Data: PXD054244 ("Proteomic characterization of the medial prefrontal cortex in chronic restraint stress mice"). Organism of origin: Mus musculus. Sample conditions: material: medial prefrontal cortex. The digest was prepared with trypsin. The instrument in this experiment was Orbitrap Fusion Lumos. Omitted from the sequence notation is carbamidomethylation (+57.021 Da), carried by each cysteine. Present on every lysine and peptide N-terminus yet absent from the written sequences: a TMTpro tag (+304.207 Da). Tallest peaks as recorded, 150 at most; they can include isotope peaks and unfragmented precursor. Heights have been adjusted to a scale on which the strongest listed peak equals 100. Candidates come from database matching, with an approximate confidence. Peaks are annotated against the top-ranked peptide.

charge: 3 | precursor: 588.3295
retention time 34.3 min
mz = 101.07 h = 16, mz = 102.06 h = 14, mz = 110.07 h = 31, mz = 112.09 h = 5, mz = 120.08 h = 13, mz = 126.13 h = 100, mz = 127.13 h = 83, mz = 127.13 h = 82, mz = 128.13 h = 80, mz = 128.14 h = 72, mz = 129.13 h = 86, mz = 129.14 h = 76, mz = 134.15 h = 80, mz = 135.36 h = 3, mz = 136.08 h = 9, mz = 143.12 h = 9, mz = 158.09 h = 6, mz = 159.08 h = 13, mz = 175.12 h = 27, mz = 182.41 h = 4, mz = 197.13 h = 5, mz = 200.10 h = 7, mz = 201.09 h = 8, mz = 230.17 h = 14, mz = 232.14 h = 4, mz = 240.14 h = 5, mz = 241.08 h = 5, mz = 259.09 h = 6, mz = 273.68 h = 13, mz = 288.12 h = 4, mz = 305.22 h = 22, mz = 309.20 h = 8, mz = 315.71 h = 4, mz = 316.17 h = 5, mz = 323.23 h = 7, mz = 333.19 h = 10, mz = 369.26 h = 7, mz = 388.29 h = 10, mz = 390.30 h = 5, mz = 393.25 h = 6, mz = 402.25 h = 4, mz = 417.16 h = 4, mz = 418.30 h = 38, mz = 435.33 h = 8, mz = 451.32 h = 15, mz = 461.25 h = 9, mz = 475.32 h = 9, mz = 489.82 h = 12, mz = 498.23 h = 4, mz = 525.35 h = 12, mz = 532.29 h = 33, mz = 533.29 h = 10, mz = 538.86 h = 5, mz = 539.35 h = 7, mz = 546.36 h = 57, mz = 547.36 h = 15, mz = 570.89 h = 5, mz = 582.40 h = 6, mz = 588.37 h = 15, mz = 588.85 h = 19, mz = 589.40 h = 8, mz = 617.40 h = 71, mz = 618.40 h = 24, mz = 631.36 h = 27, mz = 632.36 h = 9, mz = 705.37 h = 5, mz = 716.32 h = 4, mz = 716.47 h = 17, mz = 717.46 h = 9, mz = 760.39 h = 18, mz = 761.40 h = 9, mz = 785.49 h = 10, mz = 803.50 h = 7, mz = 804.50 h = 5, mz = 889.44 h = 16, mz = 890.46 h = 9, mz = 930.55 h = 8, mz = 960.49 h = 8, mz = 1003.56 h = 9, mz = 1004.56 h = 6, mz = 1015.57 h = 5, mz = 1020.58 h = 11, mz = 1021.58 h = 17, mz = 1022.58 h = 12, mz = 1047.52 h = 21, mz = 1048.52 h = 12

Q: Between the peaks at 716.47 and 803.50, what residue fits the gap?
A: Gap of 87.03 observed, consistent with residue mass 87.03 for serine (S).

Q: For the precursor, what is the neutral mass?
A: Take the m/z, subtract 1.00728, multiply what remains by 3, and you get 1761.967 Da.

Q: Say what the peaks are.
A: {"175.12": "y1 +R", "232.14": "y2 +G", "333.19": "y3 +T", "461.25": "y4 +Q", "532.29": "y5 +A", "631.36": "y6 +V", "760.39": "y7 +E", "889.44": "y8 +E", "960.49": "y9 +A", "1047.52": "y10 +S", "418.30": "b1 +L", "546.36": "b2 +Q", "617.40": "b3 +A", "716.47": "b4 +V", "803.50": "b5 +S", "158.09": "y1-NH3", "316.17": "y3-NH3", "785.49": "b5-H2O", "390.30": "a1", "159.08": "int(SA)", "200.10": "int(QA)", "201.09": "int(AE)", "241.08": "int(EE-H2O)", "259.09": "int(EE)", "288.12": "int(SAE)", "101.07": "Q immonium", "102.06": "E immonium", "112.09": "R-NH3 immonium", "305.22": "cleaved tag", "126.13": "reporter ion", "127.13": "reporter ion", "127.13": "reporter ion", "128.13": "reporter ion", "128.14": "reporter ion", "129.13": "reporter ion", "129.14": "reporter ion", "134.15": "reporter ion", "533.29": "y5 isotope", "547.36": "b2 isotope", "618.40": "b3 isotope", "632.36": "y6 isotope", "804.50": "b5 isotope", "1048.52": "y10 isotope"}

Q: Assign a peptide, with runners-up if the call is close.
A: LQAVSAEEVAQTGR [99%]

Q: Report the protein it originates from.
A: L-threonine aldolase (Tha1, Q6XPS7), residues 344 to 357.

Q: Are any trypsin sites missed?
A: There are none.